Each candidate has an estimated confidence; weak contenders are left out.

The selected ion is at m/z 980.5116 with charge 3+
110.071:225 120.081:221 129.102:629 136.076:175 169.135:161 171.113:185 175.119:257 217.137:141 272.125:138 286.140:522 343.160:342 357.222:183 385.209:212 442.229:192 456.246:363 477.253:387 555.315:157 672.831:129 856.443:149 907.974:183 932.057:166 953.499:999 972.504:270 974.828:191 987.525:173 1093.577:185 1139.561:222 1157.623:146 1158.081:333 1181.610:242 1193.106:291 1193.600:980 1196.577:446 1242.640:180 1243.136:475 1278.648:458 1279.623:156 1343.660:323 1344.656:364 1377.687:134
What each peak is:
| m/z | ion |
|---|---|
| 110.071 | immonium H |
| 120.081 | immonium F |
| 171.113 | b2 |
| 175.119 | y1 |
| 272.125 | int. GDV |
| 286.140 | b3 |
| 343.160 | int. GDVA |
| 385.209 | b4 |
| 456.246 | b5 |
| 477.253 | y8 2+ |
| 555.315 | b6 |
| 856.443 | y7 |
| 953.499 | y8 |
| 974.828 | precursor-NH3 3+ |
| 1139.561 | y10 |
| 1193.106 | y22 2+ |
| 1196.577 | y11 |
| 1242.640 | y23 2+ |
| 1243.136 | y23 2+ iso1 |
| 1343.660 | y12 |
| 1344.656 | y12 iso1 |
Sequence: IGDVAVAEELEKTGAIFGGEPSGTWIHR
Reliability: 0.90
PTMs: none; Molecular formula: C131H203N35O42; Calculated mass: 2938.4825 Da; Mass error: +10.4 ppm; Explained intensity: 57%; Backbone bonds with an ion: 11 of 27; Organism: Methanococcus maripaludis

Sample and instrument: Species listed for the study: Nitratidesulfovibrio vulgaris str. Hildenborough and Methanococcus maripaludis S2. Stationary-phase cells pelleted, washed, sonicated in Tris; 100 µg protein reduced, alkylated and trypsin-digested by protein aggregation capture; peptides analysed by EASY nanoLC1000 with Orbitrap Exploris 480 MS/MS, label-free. Recorded for this sample: treatment: monoculture; material: whole cells; medium: CCMA medium, anaerobic, 37 °C; time: stationary phase. Digestion: trypsin. The mass spectrometer used was Orbitrap Exploris 480, with HCD as the fragmentation method.